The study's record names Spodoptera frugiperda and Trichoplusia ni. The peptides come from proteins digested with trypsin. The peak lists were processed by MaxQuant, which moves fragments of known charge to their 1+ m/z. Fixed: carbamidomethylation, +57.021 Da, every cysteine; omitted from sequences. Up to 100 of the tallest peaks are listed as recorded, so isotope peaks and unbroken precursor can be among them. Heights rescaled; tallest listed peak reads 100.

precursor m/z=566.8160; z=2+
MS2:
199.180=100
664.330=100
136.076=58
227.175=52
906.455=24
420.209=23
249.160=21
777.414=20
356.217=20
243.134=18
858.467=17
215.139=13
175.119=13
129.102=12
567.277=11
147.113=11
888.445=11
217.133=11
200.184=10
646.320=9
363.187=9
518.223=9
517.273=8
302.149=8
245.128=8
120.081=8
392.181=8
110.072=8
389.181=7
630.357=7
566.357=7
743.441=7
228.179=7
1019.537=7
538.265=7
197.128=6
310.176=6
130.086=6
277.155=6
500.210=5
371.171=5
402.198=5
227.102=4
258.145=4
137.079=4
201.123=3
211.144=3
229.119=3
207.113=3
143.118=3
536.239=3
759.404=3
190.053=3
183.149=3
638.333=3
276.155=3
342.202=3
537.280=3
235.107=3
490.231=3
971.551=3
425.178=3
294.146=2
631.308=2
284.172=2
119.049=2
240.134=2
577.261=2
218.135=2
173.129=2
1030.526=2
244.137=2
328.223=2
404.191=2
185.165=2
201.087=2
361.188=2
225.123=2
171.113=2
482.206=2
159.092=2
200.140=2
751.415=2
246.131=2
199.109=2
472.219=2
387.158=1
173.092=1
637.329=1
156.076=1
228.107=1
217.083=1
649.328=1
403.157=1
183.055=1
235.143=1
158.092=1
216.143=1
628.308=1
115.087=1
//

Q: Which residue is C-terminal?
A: Lysine (K).

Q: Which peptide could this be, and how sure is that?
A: {"LLELPFGSEK": "99%"}

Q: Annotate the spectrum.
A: y1 147.113 | y2 276.155 | y3 363.187 | y4 420.209 | y6 664.330 | y7 777.414 | y8 906.455 | y9 1019.537 | b2 227.175 | b3 356.217 | y1-18 129.102 | y1-17 130.086 | y2-18 258.145 | y4-18 402.198 | y6-18 646.320 | y7-18 759.404 | y8-18 888.445 | a2 199.180 | a3 328.223 | internal-LP-28 183.149 | internal-LP 211.144 | internal-LE-28 215.139 | internal-SE 217.083 | internal-PF-28 217.133 | internal-LE-18 225.123 | internal-LE 243.134 | internal-PF 245.128 | internal-PFG 302.149 | internal-PFGS 389.181 | internal-PFGSE 518.223 | imm. F 120.081 | a2 isotope 200.184 | internal-LE-28 isotope 216.143 | internal-PF-28 isotope 218.135 | b2 isotope 228.179 | internal-LE isotope 244.137 | internal-PF isotope 246.131

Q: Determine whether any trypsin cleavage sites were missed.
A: There are none.

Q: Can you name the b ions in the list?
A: b2 and b3.

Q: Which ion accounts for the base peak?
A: The peak at m/z 199.180 is assigned to a2, which represents the first 2 residues (LL), charge 1+, minus CO.

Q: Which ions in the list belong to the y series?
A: y1, y2, y3, y4, y6, y7, y8 and y9.